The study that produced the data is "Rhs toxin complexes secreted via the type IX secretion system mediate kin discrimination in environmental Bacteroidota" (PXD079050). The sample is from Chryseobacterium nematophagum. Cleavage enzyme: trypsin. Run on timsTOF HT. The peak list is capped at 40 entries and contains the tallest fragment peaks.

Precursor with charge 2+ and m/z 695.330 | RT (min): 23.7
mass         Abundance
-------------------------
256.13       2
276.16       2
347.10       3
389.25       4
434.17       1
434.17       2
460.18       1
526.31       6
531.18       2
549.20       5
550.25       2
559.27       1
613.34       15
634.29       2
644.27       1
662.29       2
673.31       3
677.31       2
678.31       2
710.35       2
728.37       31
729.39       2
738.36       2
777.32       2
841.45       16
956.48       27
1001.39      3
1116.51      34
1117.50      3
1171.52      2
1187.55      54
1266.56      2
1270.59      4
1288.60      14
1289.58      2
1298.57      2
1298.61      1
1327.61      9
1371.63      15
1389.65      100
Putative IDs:
1. TTAC(+57.02)DIN(+0.98)SHITR	99%
Modified residues: carbamidomethylation on C4 and deamidation on N7; Calculated monoisotopic mass: 1388.6354 Da; Explained intensity: 87%; Cleavages seen: 10 of 11; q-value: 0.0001; Protein: T9SS C-terminal target domain-containing protein (D1632_00030, A0A3M7LGI3); Species: Chryseobacterium nematophagum; Stretches of unproven order: T11-R12
Fragment assignments:
b3-H2O 256.13
y2 276.16
internal AC(+57.02)D 347.10
y3 389.25
b4 434.17
internal AC(+57.02)DI 460.18
y4 526.31
b5-H2O 531.18
b5 549.20
y9-NH3^2 550.25
y5 613.34
b6-H2O 644.27
b6 662.29
y6-H2O 710.35
y6 728.37
b7 777.32
y7 841.45
y8 956.48
b9 1001.39
y9 1116.51
y10 1187.55
y11-H2O 1270.59
y11 1288.60
p 1389.65